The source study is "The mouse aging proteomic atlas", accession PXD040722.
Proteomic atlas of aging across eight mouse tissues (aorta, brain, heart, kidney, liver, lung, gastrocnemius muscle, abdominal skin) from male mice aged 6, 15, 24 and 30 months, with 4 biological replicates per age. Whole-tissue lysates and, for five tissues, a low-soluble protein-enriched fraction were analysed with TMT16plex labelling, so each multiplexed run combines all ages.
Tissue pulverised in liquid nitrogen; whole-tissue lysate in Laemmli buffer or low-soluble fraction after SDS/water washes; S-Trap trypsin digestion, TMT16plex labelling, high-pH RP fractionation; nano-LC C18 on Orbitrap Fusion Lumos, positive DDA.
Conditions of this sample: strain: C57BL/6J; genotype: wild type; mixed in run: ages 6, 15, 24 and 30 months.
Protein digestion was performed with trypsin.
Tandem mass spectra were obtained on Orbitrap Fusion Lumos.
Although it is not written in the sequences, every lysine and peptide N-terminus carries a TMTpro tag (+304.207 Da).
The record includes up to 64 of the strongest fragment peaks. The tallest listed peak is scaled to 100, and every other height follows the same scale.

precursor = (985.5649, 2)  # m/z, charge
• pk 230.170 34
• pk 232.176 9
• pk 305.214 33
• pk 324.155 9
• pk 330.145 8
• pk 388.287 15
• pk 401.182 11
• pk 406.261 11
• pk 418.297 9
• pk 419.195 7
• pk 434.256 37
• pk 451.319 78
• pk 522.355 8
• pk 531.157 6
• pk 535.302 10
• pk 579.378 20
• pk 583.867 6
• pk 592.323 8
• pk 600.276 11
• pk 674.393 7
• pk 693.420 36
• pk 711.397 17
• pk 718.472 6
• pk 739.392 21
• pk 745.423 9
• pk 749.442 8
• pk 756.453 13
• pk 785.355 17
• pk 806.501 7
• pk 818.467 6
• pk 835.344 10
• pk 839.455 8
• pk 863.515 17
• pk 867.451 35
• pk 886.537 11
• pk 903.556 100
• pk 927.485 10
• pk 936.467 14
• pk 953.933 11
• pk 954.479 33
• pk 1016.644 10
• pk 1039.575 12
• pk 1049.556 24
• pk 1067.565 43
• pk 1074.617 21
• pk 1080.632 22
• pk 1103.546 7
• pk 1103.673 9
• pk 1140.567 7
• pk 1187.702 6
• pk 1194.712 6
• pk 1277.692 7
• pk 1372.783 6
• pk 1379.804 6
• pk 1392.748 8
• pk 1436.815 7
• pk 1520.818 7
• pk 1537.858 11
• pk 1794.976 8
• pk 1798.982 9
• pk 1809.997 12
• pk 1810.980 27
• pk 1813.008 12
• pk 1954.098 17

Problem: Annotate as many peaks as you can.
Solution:
  451.319 y1
  579.378 y2
  693.420 y3
  806.501 y4
  903.556 y5
  1016.644 y6
  1103.673 y7
  434.256 b1
  535.302 b2
  592.323 b3
  739.392 b4
  867.451 b5
  954.479 b6
  1067.565 b7
  1277.692 b9
  886.537 y5-NH3
  936.467 b6-H2O
  1049.556 b7-H2O
  406.261 a1
  711.397 a4
  839.455 a5
  1039.575 a7
  305.214 whole tag

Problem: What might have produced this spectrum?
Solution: ETGFQSLPLNQK (very strong)